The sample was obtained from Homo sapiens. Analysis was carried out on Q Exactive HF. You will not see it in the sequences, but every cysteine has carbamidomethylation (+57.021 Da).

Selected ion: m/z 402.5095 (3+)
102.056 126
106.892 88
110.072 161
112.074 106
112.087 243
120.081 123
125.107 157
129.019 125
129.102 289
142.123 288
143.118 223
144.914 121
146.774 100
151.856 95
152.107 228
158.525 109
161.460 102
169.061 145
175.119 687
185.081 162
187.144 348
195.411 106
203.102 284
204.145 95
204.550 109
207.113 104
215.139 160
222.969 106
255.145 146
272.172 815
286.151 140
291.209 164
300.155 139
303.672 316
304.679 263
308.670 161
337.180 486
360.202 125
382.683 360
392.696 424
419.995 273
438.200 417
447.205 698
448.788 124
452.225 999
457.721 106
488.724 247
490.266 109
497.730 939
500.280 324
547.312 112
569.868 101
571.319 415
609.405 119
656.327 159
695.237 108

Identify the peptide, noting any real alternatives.
LTEGCS(+79.97)FRR
Chance of being right: 99%

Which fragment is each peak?
175.12 is y1, 215.14 is b2, 547.31 is y4-H3PO4, 382.68 is y6-H3PO4²⁺, 447.21 is y7-H3PO4²⁺, 497.73 is y8-H3PO4²⁺, 187.14 is a2, 102.06 is immonium E, 112.09 is immonium R-NH3, 120.08 is immonium F